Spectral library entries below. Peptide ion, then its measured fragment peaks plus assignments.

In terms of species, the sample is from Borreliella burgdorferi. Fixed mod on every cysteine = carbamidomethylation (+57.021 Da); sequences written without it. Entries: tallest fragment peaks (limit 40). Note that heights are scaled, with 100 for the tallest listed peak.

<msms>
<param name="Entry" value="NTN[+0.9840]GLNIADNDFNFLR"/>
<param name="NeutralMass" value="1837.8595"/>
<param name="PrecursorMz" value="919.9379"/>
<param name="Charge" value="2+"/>
<productMz>120.081 129.102 136.076 147.113 171.113 175.119 188.103 200.139 216.098 228.134 244.166 274.103 286.140 388.147 400.184 473.237 501.232 557.257 570.290 598.248 628.332 656.326 683.374 696.384 811.409 812.416 912.488 925.454 1040.480 1083.569 1084.571 1094.494 1111.517 1121.500 1224.602 1321.620 1338.643 1508.746 1509.751 1623.773</productMz>
<i>21.3 12.8 13.6 7.2 6.0 13.3 6.9 10.1 17.7 10.8 13.3 9.3 6.0 14.9 7.1 8.6 7.5 10.0 6.8 9.1 6.8 15.5 9.9 25.1 7.8 15.3 11.2 34.5 37.1 15.4 26.7 9.8 100.0 7.5 33.2 11.3 53.2 11.7 12.7 9.2</i>
<ion>"F immonium" "" "" "" "internal GL" "y1" "a2" "internal LN-CO" "b2" "internal LN" "" "internal TN[+0.9840]G" "internal N[+0.9840]GL" "b4" "internal N[+0.9840]GLN" "a5" "b5" "" "" "b6-NH3" "" "" "" "y5" "y6" "" "" "y7" "y8" "" "" "y9-NH3" "y9" "" "y10" "y11-NH3" "y11" "y13" "y13 13C" "y14"</ion>
</msms>
Est. probability: 0.99